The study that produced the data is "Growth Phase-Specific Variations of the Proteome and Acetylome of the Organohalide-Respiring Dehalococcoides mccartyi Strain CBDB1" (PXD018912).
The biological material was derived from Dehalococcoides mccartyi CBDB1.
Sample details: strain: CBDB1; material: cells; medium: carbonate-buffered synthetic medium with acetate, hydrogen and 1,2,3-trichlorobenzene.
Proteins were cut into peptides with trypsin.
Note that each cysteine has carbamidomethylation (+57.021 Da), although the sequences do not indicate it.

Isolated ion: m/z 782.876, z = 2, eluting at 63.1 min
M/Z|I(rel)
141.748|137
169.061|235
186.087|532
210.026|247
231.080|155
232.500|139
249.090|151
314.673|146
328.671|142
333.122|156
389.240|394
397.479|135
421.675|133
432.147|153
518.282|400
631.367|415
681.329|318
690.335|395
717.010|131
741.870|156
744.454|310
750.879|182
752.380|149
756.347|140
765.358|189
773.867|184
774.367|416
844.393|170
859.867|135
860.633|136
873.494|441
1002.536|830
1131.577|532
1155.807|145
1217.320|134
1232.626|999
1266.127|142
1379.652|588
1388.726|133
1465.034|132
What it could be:
- GQM(+15.99)TEEELLELEK (99%)
Mods: oxidation on M3 | Chemical formula: C65H109N15O27S | Theoretical neutral mass: 1563.7338 Da | Bond coverage: 9 of 12 | From protein: Dihydroxy-acid dehydratase (ilvD, Q3ZXH9) | Residues: 174-186 | Neutral mass: 1563.737 Da
Annotated peaks: 169.061 is b2-NH3, 186.087 is b2, 231.080 is int M(+15.99)T-H2O, 249.090 is int M(+15.99)T, 333.122 is b3, 389.240 is y3, 518.282 is y4, 631.367 is y5, 681.329 is y11-H2O 2+, 690.335 is y11 2+, 744.454 is y6, 750.879 is precursor-CH4SO 2+, 773.867 is precursor-H2O 2+, 774.367 is precursor-NH3 2+, 873.494 is y7, 1002.536 is y8, 1131.577 is y9, 1232.626 is y10, 1379.652 is y11